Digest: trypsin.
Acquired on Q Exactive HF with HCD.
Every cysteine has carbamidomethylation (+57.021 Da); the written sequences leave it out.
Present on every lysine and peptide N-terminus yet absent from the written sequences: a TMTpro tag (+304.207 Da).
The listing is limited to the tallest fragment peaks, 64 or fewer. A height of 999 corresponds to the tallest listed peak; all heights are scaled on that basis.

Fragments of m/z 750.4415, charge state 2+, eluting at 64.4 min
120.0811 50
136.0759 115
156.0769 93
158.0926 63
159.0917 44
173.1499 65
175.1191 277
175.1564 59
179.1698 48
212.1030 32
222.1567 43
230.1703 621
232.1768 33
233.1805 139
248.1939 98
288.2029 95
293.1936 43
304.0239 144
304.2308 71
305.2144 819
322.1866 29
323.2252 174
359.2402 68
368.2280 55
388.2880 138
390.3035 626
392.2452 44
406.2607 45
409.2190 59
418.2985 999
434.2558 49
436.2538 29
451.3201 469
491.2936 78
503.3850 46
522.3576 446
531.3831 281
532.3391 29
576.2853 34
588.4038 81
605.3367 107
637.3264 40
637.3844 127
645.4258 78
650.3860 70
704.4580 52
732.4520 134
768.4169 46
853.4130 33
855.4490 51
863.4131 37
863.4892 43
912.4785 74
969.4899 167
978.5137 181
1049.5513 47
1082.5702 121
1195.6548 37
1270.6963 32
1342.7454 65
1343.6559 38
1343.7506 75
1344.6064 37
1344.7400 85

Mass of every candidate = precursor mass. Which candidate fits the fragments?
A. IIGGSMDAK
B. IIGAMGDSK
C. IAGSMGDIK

Answer: A

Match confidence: 99%
Peak labels:
* 305.2144 = cleaved tag
* 390.3035 = a1
* 418.2985 = b1
* 451.3201 = y1
* 503.3850 = a2
* 522.3576 = y2
* 531.3831 = b2
* 588.4038 = b3
* 637.3844 = y3
* 645.4258 = b4
* 704.4580 = a5
* 732.4520 = b5
* 768.4169 = y4
* 855.4490 = y5
* 863.4892 = b6
* 912.4785 = y6
* 969.4899 = y7
* 978.5137 = b7
* 1049.5513 = b8
* 1082.5702 = y8